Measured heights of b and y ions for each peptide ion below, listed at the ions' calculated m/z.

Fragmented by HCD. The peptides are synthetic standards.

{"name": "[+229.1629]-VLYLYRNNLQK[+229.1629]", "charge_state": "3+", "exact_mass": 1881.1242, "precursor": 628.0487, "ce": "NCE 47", "mass_to_charge": [329.239,376.276,442.323,504.334,519.321,582.838,605.386,617.418,633.364,718.470,731.461,845.504,881.533], "rel_int": [84,67,99,40,4,3,100,17,7,53,6,11,11], "ann": ["b(1)","y(1)","b(2)","y(2)","b(6)^2","y(7)^2","b(3)","y(3)","b(8)^2","b(4)","y(4)","y(5)","b(5)"]}

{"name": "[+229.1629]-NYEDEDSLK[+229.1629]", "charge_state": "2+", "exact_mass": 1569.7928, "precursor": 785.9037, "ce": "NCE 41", "mass_to_charge": [344.213,376.276,489.360,507.276,576.392,636.319,691.419,751.346,820.461,880.389,935.488,995.416,1064.531,1082.448,1195.532,1227.594], "rel_int": [93,89,26,31,100,37,21,77,32,17,17,74,14,28,10,12], "ann": ["b(1)","y(1)","y(2)","b(2)","y(3)","b(3)","y(4)","b(4)","y(5)","b(5)","y(6)","b(6)","y(7)","b(7)","b(8)","y(8)"]}

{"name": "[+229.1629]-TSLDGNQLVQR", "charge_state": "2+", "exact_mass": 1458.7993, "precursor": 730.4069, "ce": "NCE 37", "mass_to_charge": [175.119,303.178,331.218,402.246,418.250,515.330,531.334,643.389,646.361,703.382,757.432,814.453,817.425,929.480,945.484,1042.564,1058.568,1129.596,1157.636], "rel_int": [37,6,17,3,17,4,13,4,55,14,4,100,22,17,48,14,28,26,9], "ann": ["y(1)","y(2)","b(1)","y(3)","b(2)","y(4)","b(3)","y(5)","b(4)","b(5)","y(6)","y(7)","b(6)","y(8)","b(7)","y(9)","b(8)","y(10)","b(9)"]}

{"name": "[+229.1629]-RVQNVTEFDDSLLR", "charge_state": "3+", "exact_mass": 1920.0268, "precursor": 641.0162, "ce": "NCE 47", "mass_to_charge": [175.119,193.639,243.174,288.203,307.203,364.224,386.271,401.287,413.758,464.282,485.340,488.319,528.804,602.338,603.346,613.398,659.851,717.365,718.373,727.441,760.881,826.510,865.441,927.557,994.484,1056.600,1095.532,1433.722], "rel_int": [100,25,4,14,16,48,13,7,12,17,29,78,34,5,39,9,13,17,17,22,2,2,11,2,5,4,7,2], "ann": ["y(1)","b(1)^2","b(2)^2","y(2)","b(3)^2","b(4)^2","b(1)","y(3)","b(5)^2","b(6)^2","b(2)","y(4)","b(7)^2","b(8)^2","y(5)","b(3)","b(9)^2","b(10)^2","y(6)","b(4)","b(11)^2","b(5)","y(7)","b(6)","y(8)","b(7)","y(9)","b(10)"]}